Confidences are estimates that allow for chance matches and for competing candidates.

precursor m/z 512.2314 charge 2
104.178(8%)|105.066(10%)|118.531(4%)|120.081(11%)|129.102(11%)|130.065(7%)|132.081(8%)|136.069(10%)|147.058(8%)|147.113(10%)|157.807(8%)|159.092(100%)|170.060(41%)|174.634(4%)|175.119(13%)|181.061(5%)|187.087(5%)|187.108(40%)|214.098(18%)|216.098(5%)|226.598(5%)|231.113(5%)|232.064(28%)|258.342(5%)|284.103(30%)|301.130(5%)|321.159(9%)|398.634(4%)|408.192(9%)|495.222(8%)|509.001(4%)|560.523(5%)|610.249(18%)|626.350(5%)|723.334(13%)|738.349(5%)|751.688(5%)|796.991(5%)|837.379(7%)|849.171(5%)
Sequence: WNIDSSC(pam)K
P(correct): 90%
Molecular formula: C43H66N12O15S
Theoretical neutral mass: 1022.4491 Da
Bonds covered: 7 of 7
Source protein: Transferrin receptor protein 1 (Tfrc, Q62351)
Species: Mus musculus
Neutral mass: 1022.448 Da
Order taken from the database: none
Interpreted peaks:
  129.102 y1-18
  147.113 y1
  159.092 imm. W
  284.103 b2-17
  301.130 b2
  321.159 y2
  408.192 y3
  495.222 y4
  610.249 y5
  723.334 y6
  837.379 y7

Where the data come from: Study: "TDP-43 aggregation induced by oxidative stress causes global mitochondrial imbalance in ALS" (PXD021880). Sample source (organism): Mus musculus. Proteolysis was carried out with trypsin. These spectra were measured on Q Exactive HF. Fragment m/z values are singly charged equivalents where a charge could be assigned, and as recorded otherwise.